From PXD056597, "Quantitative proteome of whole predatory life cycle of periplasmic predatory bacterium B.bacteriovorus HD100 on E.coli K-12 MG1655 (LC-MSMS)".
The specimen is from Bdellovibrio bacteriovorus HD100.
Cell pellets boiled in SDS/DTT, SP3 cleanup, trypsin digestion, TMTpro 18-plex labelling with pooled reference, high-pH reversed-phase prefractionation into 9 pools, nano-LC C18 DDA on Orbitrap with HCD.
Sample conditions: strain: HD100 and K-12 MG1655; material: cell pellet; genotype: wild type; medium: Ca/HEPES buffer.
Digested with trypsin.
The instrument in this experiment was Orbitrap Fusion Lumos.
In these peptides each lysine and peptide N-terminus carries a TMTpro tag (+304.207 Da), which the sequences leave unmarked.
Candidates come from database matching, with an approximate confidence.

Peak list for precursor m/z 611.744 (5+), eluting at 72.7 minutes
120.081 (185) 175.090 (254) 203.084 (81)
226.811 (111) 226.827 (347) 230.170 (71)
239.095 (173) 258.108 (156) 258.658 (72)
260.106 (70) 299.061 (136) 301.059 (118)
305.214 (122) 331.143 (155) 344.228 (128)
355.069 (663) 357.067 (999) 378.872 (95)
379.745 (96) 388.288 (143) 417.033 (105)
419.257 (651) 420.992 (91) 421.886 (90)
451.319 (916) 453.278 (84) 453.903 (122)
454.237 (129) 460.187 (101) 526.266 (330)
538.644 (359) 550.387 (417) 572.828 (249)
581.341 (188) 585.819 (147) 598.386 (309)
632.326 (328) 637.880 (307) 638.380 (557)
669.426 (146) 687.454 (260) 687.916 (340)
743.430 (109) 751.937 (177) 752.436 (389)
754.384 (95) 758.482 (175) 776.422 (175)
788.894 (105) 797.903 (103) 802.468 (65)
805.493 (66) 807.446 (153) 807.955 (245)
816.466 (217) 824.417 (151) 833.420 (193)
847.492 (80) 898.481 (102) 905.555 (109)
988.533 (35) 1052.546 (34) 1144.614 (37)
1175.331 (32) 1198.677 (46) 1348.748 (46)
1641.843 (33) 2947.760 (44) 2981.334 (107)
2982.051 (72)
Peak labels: 451.32: y1 | 550.39: y2 | 802.47: y4 | 1198.68: y8 | 419.26: b1 | 776.42: b4 | 1052.55: b6 | 120.08: imm(F) | 305.21: whole tag
Rank 1: NPPYFEGMALKPEAVHDVK
Conf.: medium
Other possibilities: NPPYFEGMALKPEAVDHVK, very low
These differ by one swap of neighbours.